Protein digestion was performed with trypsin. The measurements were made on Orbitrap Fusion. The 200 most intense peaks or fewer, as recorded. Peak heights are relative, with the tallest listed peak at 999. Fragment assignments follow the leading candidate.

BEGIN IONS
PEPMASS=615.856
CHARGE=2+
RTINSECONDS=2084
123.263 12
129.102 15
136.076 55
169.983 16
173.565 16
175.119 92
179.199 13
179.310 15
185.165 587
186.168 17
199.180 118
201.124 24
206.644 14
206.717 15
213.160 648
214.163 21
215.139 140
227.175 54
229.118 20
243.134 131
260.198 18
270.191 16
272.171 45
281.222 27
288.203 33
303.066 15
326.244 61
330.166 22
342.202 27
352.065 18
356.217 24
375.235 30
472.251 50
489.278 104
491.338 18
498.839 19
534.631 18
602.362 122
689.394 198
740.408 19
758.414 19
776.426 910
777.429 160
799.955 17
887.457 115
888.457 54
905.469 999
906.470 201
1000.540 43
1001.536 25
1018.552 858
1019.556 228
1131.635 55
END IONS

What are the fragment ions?
175.12 is y1, 288.20 is y2, 375.24 is y3, 489.28 is y4, 602.36 is y5, 689.39 is y6, 776.43 is y7, 905.47 is y8, 1018.55 is y9, 1131.64 is y10, 213.16 is b2, 326.24 is b3, 270.19 is y2-H2O, 472.25 is y4-NH3, 758.41 is y7-H2O, 887.46 is y8-H2O, 1000.54 is y9-H2O, 185.17 is a2, 199.18 is int LI-CO, 201.12 is int SI, 215.14 is int IE-CO, 227.18 is int LI, 243.13 is int IE, 330.17 is int IES, 356.22 is int LIE, 186.17 is a2 isotope, 214.16 is b2 isotope, 777.43 is y7 isotope, 888.46 is y8-H2O isotope, 906.47 is y8 isotope, 1001.54 is y9-H2O isotope, 1019.56 is y9 isotope

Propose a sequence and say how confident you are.
VLIESSINSIR
Chance of being right: 99%